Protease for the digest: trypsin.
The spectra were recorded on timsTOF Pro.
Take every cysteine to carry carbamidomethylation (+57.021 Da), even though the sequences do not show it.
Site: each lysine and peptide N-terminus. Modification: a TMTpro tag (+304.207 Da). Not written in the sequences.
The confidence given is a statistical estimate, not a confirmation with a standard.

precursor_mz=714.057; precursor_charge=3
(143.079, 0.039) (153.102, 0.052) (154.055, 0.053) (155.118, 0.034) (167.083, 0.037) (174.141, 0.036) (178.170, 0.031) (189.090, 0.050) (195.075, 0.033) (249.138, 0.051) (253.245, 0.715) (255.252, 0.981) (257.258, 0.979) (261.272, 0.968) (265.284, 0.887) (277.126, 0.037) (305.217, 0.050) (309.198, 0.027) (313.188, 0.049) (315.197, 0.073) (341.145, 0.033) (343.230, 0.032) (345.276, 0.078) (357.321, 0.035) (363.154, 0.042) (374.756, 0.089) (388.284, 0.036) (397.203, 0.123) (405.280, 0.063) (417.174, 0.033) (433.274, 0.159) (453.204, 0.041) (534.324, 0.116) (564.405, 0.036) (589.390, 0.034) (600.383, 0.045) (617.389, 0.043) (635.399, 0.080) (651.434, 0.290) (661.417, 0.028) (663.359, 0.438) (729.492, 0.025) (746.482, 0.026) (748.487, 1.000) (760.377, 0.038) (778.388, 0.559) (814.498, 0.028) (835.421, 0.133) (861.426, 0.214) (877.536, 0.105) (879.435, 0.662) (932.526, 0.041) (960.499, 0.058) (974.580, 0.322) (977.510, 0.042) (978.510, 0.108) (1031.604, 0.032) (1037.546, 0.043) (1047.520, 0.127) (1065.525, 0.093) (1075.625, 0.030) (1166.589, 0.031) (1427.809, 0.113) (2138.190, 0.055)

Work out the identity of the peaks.
564.41 = y2 +KI, 651.43 = y3 +S, 748.49 = y4 +P, 877.54 = y5 +E, 974.58 = y6 +P, 1075.63 = y7 +T, 433.27 = b1 +Q, 534.32 = b2 +T, 663.36 = b3 +E, 778.39 = b4 +D, 879.44 = b5 +T, 978.51 = b6 +V, 1065.53 = b7 +S, 1166.59 = b8 +T, 760.38 = b4-H2O, 861.43 = b5-H2O, 960.50 = b6-H2O, 1047.52 = b7-H2O, 405.28 = a1, 1037.55 = a7, 617.39 = internal-PSK

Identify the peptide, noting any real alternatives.
QTEDTVSTPEPSKI, probability 99%

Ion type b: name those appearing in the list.
b1, b2, b3, b4, b5, b6, b7 and b8.

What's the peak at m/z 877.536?
At m/z 877.536 the ion is y5, which denotes the last 5 residues (EPSKI), charge 1+.

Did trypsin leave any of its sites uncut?
After K13; 1 in total.